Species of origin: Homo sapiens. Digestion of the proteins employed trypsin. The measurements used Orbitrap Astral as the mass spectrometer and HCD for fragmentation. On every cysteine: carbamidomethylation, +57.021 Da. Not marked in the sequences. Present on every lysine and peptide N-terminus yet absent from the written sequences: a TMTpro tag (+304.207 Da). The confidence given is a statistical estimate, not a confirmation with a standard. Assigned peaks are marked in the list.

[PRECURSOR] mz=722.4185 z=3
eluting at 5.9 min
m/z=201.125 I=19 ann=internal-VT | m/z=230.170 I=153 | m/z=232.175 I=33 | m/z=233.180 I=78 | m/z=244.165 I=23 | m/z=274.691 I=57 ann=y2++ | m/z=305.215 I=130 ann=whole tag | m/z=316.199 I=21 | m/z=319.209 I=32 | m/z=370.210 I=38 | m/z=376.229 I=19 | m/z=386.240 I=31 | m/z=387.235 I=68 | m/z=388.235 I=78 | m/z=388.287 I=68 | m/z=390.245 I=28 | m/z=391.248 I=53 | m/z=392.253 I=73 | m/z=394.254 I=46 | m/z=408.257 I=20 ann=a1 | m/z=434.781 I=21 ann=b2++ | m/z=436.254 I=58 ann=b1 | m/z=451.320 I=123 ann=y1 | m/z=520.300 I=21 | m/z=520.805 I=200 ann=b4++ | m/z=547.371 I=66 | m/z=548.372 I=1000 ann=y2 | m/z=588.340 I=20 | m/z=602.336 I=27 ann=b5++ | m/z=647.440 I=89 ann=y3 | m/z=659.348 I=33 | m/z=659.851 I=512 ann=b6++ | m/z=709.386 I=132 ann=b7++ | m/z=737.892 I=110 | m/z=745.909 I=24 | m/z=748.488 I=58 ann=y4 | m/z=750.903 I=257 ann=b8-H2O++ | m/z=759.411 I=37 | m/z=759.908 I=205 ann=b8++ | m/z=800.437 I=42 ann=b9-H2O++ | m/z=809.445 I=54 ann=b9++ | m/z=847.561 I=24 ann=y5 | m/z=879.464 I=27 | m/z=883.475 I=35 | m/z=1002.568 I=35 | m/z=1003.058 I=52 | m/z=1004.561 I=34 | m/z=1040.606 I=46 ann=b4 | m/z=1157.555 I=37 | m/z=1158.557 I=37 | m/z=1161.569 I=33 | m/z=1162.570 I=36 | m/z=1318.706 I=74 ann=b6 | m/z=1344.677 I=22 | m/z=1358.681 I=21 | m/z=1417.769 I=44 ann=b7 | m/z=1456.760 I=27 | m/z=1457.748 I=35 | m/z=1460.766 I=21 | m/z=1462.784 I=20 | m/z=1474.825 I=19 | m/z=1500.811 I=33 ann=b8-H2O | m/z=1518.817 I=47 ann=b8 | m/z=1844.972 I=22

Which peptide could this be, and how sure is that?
{"MKGDYDVTVPK": 0.99}

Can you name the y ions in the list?
y1, y2, y3, y4 and y5.

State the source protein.
Neuroblast differentiation-associated protein AHNAK (AHNAK, Q09666), residues 1465 to 1475.

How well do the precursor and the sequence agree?
The calculated m/z comes out at 722.4201, for an error of -2.2 ppm.